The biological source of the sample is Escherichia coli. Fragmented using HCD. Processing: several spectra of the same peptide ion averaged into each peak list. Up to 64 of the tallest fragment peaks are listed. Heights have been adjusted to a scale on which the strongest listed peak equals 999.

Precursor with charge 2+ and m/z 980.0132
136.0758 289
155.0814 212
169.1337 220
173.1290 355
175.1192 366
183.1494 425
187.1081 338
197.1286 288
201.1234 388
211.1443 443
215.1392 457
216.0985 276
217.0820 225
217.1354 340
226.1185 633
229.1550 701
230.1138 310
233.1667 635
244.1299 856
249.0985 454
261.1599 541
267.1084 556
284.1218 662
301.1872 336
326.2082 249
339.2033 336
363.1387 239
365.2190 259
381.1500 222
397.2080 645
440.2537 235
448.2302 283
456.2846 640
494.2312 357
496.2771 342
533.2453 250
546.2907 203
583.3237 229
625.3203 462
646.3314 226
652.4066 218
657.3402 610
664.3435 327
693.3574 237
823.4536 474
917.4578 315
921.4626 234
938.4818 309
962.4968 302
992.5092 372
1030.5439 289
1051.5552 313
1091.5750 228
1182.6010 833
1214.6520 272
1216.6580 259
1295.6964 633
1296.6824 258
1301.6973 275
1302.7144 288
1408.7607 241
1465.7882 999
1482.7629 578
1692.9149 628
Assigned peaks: y1 = 175.1192, y6 = 823.4536, y7 = 938.4818, y8 = 1051.5552, y9 = 1182.6010, y10 = 1295.6964, y11 = 1408.7607, y12 = 1465.7882, y15 = 1692.9149, b2 = 267.1084, b4 = 381.1500, b5 = 494.2312, b7 = 664.3435, y7-NH3 = 921.4626, b2-H2O = 249.0985, b4-H2O = 363.1387, b6-H2O = 533.2453, b7-H2O = 646.3314, immonium Y = 136.0758, y10 M+1 = 1296.6824
ID: EHGGIGLIMIDYLQLMR, 0.99
Matched intensity: 33% | Bonds covered: 10 of 16 | Source protein: Replicative DNA helicase DnaB (dnaB, P0ACB0) | Residues: 333-349 | Taxon: Escherichia coli